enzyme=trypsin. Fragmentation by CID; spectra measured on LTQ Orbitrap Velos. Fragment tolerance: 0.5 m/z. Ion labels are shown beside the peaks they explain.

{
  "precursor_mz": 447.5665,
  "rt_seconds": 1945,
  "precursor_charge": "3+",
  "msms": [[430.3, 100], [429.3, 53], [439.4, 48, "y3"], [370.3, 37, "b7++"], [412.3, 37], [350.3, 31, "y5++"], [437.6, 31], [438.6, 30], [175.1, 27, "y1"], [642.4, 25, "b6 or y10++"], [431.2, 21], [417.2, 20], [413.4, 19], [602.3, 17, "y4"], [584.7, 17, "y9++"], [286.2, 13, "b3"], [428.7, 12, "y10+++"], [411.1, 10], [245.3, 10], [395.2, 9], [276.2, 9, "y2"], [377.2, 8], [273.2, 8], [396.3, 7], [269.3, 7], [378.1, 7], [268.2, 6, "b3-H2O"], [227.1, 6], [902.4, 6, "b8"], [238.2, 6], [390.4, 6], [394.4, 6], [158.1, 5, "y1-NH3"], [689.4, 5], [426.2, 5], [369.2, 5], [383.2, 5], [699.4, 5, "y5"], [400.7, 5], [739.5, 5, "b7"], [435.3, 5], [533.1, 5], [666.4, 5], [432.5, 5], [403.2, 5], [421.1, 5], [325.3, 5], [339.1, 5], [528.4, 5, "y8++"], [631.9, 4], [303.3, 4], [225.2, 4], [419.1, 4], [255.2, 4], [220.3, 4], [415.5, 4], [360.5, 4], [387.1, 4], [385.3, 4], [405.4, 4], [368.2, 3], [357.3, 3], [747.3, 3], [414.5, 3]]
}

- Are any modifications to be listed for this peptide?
  Negative.

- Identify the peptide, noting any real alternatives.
  GDIKDLPYYTR
Match confidence: almost certain

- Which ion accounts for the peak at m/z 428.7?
  It is y10+++ at m/z 428.7: the last 10 residues (DIKDLPYYTR), charge 3+.

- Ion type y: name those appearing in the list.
  y1, y2, y3, y4, y5, y8, y9 and y10.

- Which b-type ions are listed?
  b3, b7 and b8.

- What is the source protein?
  Uncharacterized protein (HYQ45_002538, A0A8I3A033), residues 254 to 264; the same sequence is also encoded elsewhere (other genes: 4).